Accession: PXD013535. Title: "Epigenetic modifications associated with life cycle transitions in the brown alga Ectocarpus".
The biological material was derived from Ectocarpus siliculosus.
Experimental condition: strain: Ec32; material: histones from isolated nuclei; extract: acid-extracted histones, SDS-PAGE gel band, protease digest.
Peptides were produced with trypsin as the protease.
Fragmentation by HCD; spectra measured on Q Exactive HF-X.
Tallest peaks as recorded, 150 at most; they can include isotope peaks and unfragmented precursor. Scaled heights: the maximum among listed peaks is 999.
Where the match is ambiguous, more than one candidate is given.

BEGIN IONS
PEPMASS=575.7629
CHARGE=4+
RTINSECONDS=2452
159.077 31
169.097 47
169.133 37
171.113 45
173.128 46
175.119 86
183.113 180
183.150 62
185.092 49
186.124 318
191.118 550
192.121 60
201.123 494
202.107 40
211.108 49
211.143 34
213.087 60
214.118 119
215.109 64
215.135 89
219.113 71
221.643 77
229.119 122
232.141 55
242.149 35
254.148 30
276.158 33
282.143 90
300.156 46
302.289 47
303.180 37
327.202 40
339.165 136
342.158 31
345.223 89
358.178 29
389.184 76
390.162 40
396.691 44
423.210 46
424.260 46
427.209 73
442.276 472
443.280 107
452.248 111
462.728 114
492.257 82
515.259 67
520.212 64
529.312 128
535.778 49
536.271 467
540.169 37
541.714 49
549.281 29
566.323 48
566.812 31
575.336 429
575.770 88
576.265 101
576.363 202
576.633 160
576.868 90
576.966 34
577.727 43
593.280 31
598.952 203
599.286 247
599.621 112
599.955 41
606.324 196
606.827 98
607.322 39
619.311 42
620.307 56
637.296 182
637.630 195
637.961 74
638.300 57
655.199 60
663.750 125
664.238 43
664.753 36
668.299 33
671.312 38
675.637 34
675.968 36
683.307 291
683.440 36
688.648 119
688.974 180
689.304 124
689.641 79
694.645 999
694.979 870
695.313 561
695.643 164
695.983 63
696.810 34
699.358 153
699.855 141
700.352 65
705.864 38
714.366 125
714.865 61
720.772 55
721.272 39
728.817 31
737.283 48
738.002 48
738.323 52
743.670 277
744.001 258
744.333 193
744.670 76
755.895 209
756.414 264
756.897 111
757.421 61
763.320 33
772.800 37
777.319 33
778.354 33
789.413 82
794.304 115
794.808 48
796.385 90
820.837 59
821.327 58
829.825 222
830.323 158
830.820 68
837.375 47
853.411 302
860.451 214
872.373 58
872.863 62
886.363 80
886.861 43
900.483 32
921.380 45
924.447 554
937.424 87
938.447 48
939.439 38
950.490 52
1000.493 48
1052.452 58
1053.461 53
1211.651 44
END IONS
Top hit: AFGDDHDDRRDEDNLSPLGR, probability 99%
PTMs: none | Elemental formula: C93H142N32O37 | Theoretical neutral mass: 2299.0214 Da | Error: +0.5 ppm | Species: Ectocarpus siliculosus | Precursor neutral mass: 2299.022 Da | Stretches of unproven order: H6-D8, R9-D11, E12-D13
Labelled peaks: y1+ = 175.119 | a2+ = 191.118 | a2+ isotope = 192.121 | b2+ = 219.113 | y4++ = 221.643 | y2+ = 232.141 | y3+ = 345.223 | y4+ = 442.276 | y4+ isotope = 443.280 | y5+ = 529.312 | y15+++ = 598.952 | y15+++ isotope = 599.286 | y15+++ 2nd isotope = 599.621 | y15+++ 3rd isotope = 599.955 | y16+++ = 637.296 | y16+++ isotope = 637.630 | y16+++ 2nd isotope = 637.961 | y16+++ 3rd isotope = 638.300 | y17+++ = 675.637 | y17+++ isotope = 675.968 | y18+++ = 694.645 | y18+++ isotope = 694.979 | y18+++ 2nd isotope = 695.313 | y18+++ 3rd isotope = 695.643 | y12-NH3++ = 705.864 | y12++ = 714.366 | y12++ isotope = 714.865 | y19+++ = 743.670 | y19+++ isotope = 744.001 | y19+++ 2nd isotope = 744.333 | y19+++ 3rd isotope = 744.670 | b13++ = 772.800 | b14++ = 829.825 | b14++ isotope = 830.323 | b14++ 2nd isotope = 830.820 | b15++ = 886.363 | b15++ isotope = 886.861 | b16-NH3++ = 921.380 | y9+ = 1000.493